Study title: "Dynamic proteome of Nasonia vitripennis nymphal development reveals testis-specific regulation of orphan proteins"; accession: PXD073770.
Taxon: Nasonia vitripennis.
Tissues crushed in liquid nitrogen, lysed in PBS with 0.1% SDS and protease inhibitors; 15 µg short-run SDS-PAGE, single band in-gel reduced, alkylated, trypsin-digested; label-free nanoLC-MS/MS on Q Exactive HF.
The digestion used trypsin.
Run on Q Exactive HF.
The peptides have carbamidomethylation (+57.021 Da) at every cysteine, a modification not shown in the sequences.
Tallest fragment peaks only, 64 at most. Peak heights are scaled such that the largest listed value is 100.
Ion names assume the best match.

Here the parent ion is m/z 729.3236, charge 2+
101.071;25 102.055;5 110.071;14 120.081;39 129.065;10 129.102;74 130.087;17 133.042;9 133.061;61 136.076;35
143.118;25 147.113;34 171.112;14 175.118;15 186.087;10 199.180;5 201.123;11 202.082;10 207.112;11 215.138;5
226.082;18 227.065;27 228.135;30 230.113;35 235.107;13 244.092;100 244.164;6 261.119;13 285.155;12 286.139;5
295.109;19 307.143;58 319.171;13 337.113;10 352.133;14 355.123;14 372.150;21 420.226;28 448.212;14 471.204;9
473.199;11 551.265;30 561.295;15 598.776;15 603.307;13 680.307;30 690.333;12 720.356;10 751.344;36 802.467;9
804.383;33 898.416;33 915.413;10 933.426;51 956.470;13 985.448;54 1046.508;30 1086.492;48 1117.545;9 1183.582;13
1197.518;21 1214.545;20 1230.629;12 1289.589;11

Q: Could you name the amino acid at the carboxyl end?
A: Lysine [K].

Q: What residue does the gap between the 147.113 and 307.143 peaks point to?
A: The gap equals 160.030 and corresponds to cysteine (C) with carbamidomethylation, which has a residue mass of 160.031.

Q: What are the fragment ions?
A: 147.113 (y1 +K) | 307.143 (y2 +C) | 420.226 (y3 +L) | 551.265 (y4 +M) | 680.307 (y5 +E) | 751.344 (y6 +A) | 898.416 (y7 +F) | 985.448 (y8 +S) | 1086.492 (y9 +T) | 1214.545 (y10 +Q) | 244.092 (b2 +DQ) | 372.150 (b3 +Q) | 473.199 (b4 +T) | 129.102 (y1-H2O) | 130.087 (y1-NH3) | 1197.518 (y10-NH3) | 598.776 (y10-H2O++) | 226.082 (b2-H2O) | 227.065 (b2-NH3) | 355.123 (b3-NH3) | 207.112 (internal-SF-CO) | 230.113 (internal-QT) | 235.107 (internal-SF) | 101.071 (imm. Q) | 102.055 (imm. E) | 120.081 (imm. F) | 133.042 (imm. C(cam))

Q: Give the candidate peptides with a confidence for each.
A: DQQTSFAEMLCK (confidence 99%)

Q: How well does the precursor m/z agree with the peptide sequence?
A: Error in ppm: 0.0 (calculated m/z 729.3236).

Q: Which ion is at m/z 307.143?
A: m/z 307.143 = y2; the last 2 residues (CK), charge 1+.

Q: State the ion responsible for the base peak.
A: m/z 244.092: b2, the first 2 residues (DQ), charge 1+.